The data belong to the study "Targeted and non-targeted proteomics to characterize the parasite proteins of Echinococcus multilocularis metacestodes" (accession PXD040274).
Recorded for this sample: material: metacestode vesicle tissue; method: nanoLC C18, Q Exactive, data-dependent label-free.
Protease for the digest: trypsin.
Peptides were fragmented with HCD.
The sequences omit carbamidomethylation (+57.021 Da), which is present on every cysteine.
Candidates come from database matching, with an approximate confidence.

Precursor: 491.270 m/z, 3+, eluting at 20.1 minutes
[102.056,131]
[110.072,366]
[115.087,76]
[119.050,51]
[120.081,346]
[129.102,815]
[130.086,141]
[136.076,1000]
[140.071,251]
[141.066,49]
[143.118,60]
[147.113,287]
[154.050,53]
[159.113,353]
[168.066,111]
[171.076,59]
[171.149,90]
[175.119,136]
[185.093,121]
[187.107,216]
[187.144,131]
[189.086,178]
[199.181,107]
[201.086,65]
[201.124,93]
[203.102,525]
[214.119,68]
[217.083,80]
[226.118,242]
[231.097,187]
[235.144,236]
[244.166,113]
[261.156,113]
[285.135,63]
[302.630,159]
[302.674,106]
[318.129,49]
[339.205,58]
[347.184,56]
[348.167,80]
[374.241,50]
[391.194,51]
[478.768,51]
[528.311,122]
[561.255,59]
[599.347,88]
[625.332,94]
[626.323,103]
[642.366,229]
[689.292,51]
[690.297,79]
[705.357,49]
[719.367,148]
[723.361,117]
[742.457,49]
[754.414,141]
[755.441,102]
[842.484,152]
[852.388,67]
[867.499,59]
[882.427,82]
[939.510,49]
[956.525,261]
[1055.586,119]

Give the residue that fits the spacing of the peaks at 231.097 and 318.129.
Observed difference: 87.032. Matching residue: serine (S). Residue mass: 87.032.

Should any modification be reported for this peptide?
No, nothing to report.

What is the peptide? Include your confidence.
TESVVNSLNQRPK (0.99)

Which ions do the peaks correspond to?
- immonium E, 102.056
- y1-H2O, 129.102
- y1-NH3, 130.086
- y1, 147.113
- a2, 203.102
- b2, 231.097
- y2, 244.166
- b3, 318.129
- y8++, 478.768
- y5-NH3, 625.332
- y5, 642.366
- y6, 755.441
- y7, 842.484
- y8-NH3, 939.510
- y8, 956.525
- y9, 1055.586